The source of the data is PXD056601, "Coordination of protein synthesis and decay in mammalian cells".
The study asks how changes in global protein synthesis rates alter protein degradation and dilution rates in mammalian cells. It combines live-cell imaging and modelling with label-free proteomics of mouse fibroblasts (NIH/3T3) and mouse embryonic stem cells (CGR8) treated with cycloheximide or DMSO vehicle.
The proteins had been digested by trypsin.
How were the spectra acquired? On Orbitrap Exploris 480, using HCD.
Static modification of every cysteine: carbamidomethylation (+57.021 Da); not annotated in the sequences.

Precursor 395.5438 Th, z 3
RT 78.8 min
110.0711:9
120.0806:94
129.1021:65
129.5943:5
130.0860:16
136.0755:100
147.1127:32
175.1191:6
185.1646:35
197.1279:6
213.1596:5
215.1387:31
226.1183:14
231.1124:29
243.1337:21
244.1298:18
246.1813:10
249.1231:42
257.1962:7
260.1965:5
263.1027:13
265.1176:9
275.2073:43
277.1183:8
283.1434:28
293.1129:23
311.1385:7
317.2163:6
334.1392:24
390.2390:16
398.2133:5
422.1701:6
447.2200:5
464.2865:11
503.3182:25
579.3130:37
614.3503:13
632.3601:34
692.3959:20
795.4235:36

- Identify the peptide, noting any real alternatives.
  {"IEFYELDKK": "99%"}

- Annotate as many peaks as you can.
  120.0806,immonium F
129.1021,y1-H2O
129.5943,y2-NH3(2+)
130.0860,y1-NH3
136.0755,immonium Y
147.1127,y1
215.1387,a2
243.1337,b2
244.1298,int. DK
249.1231,int. EF-CO
257.1962,y2-H2O
265.1176,int. YE-CO
275.2073,y2
277.1183,int. EF
283.1434,int. FY-CO
293.1129,int. YE
311.1385,int. FY
398.2133,y6(2+)
503.3182,y4
614.3503,y5-H2O
632.3601,y5
795.4235,y6
Likely also present: VIDFAVK (2+), giving b2 213.1596, y2 246.1813, y3 317.2163, y4 464.2865, y5 579.3130, y6 692.3959